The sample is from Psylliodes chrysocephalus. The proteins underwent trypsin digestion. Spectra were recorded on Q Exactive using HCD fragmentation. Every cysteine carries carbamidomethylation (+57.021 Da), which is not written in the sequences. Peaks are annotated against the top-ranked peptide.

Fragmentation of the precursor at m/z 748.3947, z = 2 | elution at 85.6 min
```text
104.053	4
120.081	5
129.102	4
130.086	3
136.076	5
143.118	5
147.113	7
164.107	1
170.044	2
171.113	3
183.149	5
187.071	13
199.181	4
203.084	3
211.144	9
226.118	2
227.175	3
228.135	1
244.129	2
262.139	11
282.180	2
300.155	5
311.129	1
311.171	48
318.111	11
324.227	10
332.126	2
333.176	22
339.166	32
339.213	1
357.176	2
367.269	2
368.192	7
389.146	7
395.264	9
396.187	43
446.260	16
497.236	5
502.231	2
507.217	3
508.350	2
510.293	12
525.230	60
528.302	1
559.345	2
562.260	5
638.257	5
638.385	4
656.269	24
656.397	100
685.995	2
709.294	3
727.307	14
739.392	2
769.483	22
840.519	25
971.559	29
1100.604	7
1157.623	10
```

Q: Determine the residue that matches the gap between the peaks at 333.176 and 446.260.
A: The spacing of 113.084 matches leucine or isoleucine (L/I), whose residue mass is 113.084.

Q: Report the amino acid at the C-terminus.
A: That is lysine (K).

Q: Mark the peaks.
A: y1 = 147.113, y2 = 262.139, y3 = 333.176, y4 = 446.260, y5 = 559.345, y6 = 656.397, y7 = 769.483, y8 = 840.519, y9 = 971.559, y10 = 1100.604, y11 = 1157.623, b4 = 339.166, b5 = 396.187, b6 = 525.230, b7 = 656.269, b8 = 727.307, y1-H2O = 129.102, y1-NH3 = 130.086, y2-H2O = 244.129, y6-H2O = 638.385, b6-H2O = 507.217, b7-H2O = 638.257, b8-H2O = 709.294, a4 = 311.171, a5 = 368.192, a6 = 497.236, prec-H2O²⁺ = 739.392, GL-CO internal = 143.118, GL internal = 171.113, IP-CO internal = 183.149, GE internal = 187.071, LL-CO internal = 199.181, MA internal = 203.084, IP internal = 211.144, LL internal = 227.175, GGL internal = 228.135, AIP internal = 282.180, LGE internal = 300.155, GEM internal = 318.111, IPL internal = 324.227, EMA internal = 332.126, GLGE internal = 357.176, GEMA internal = 389.146, AIPL internal = 395.264, PLLAD internal = 510.293, immonium M = 104.053

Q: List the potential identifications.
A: (pyro)-QGGLGEMAIPLLADK (confident)

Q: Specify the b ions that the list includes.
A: b4, b5, b6, b7 and b8.

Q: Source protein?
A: thioredoxin-dependent peroxiredoxin (PSYICH_LOCUS10592, A0A9P0D3R7), residues 91 to 105.